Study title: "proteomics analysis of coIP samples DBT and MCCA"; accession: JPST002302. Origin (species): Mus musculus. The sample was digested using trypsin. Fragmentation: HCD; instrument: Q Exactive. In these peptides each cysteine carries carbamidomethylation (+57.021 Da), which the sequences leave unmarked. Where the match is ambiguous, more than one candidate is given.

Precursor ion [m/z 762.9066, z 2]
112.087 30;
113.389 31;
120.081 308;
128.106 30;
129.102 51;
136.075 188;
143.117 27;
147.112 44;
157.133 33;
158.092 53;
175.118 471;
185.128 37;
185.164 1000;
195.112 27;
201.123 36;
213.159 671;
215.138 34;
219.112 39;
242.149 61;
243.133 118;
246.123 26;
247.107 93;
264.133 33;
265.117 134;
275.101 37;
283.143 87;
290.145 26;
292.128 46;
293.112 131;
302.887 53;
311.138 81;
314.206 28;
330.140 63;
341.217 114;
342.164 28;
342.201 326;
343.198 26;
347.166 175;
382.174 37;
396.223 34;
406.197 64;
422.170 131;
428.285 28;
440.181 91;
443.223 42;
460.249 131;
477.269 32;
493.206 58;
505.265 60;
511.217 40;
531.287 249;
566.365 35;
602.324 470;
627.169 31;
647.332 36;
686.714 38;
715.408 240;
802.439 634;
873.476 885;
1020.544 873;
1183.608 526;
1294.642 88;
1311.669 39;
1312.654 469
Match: VIQ[Deamidated]YFASIAAIGDR
Confidence in the match: 99%
Alternatives: n/a
Molecular formula: C70H109N17O21
Precursor error: +0.2 ppm
Cleavages seen: 12 of 13
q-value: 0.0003
Observed mass: 1523.799 Da
Ions assigned:
ion	m/z
imm R-NH3	112.087
imm F	120.081
imm Y	136.075
internal IA-CO	157.133
y1-NH3	158.092
y1	175.118
internal IA	185.128
a2	185.164
internal SI	201.123
b2	213.159
internal IQ[Deamidated]-CO	215.138
internal FA	219.112
internal AIG	242.149
internal IQ[Deamidated]	243.133
internal Q[Deamidated]Y-CO	265.117
internal YF-CO	283.143
y2	290.145
internal Q[Deamidated]Y	293.112
internal YF	311.138
a3	314.206
y3-NH3	330.140
b3	342.201
internal ASIA	343.198
y3	347.166
internal YFA	382.174
internal IQ[Deamidated]Y	406.197
internal Q[Deamidated]YF	440.181
y4-NH3	443.223
y4	460.249
a4	477.269
b4	505.265
internal Q[Deamidated]YFA	511.217
y5	531.287
y6	602.324
y7	715.408
y8	802.439
y9	873.476
y10	1020.544
y11	1183.608
y12-H2O	1294.642
y12	1312.654